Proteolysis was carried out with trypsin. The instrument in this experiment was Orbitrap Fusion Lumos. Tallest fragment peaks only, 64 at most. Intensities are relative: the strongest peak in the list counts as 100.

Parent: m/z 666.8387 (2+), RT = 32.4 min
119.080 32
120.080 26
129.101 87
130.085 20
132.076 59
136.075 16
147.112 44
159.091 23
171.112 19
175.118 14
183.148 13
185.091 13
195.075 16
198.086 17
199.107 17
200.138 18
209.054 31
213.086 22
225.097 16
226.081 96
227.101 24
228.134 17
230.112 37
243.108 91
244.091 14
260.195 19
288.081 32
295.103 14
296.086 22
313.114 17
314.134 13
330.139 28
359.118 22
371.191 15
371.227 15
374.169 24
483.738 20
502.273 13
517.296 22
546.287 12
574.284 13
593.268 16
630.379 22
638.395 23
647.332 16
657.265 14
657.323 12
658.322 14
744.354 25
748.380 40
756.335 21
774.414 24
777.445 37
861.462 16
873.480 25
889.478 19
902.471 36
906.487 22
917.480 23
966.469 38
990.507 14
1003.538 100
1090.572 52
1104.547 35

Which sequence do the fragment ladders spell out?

The precursor ion (m/z 666.8387, charge 2+) has a neutral mass of 1331.663 Da.

y-ion ladder, read starting at the C-terminus, from H2O plus a proton (19.018):
y1 147.112: +128.094 = K
y2 260.195: +113.083 = L/I
y4 517.296: +257.101 = a gap that may be A + W, or C(+57.02) + P, or E + Q (this step gives no order)
y5 630.379: +113.083 = L/I
y6 777.445: +147.066 = F
y7 906.487: +129.042 = E
y8 1003.538: +97.051 = P
y9 1090.572: +87.034 = S
Last y ion to MH+: 242.10 = a gap that may be N + Q (this step gives no order)

b ladder as read from the N-terminus, with a proton (1.007) as the base:
b2 243.108: +242.101 = a gap that may be N + Q (this step gives no order)
b3 330.139: +87.031 = S

From these steps alone: <242.101>SPEFL<257.101>LK. Read L as L or I.

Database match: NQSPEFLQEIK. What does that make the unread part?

242.101: NQ, 242.102 by calculation
257.101: QE, 257.101 by calculation
Peptide mass: 1331.672 Da (calculated).

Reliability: 0.99
Identified fragments: 1003.538: y_8 | 226.081: b_2-NH3 | 243.108: b_2 | 129.101: y_1-H2O | 1090.572: y_9 | 147.112: y_1 | 777.445: y_6 | 330.139: b_3 | 120.080: imm. F | 744.354: PEFLQE internal | 374.169: PEF internal | 517.296: y_4 | 906.487: y_7 | 630.379: y_5 | 130.085: y_1-NH3 | 260.195: y_2 | 313.114: b_3-NH3 | 225.097: b_2-H2O | 371.191: LQE internal | 371.227: y_3-H2O | 658.322: parent-NH3++ | 502.273: y_8++ | 314.134: SPE internal